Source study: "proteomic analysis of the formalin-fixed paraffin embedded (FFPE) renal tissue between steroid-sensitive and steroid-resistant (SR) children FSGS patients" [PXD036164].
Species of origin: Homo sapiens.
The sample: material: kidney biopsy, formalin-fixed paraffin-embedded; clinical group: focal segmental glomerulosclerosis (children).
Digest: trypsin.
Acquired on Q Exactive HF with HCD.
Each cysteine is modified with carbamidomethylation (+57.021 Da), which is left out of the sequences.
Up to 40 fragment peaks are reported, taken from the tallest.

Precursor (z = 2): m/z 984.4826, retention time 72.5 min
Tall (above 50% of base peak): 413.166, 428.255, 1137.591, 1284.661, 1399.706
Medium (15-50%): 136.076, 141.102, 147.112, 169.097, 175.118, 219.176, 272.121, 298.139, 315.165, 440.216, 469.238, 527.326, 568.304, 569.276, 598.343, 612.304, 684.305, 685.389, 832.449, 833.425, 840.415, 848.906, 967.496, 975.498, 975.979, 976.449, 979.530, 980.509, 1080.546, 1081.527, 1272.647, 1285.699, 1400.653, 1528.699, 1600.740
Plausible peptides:
1) VGDPAEDFGTFFSAVID(-18.01)AK	0.85
2) something unlisted	0.15
Modified residues: dehydration on D17 | Elemental formula: C91H130N20O29 | Mass error: +9.8 ppm | Matched intensity: 59% | Measured neutral mass: 1966.951 Da
Marked peaks: 147.112 (y1+) | 315.165 (y3+) | 428.255 (y4+) | 527.326 (y5+) | 685.389 (y7+) | 832.449 (y8+) | 979.530 (y9+) | 1137.591 (y11+) | 1284.661 (y12+) | 1399.706 (y13+) | 848.906 (y16++) | 272.121 (b3+) | 440.216 (b5+) | 298.139 (y3-NH3+) | 840.415 (y16-NH3++) | 975.979 (p-NH3++) | 141.102 (int. PA-CO) | 169.097 (int. PA) | 413.166 (int. DPAE)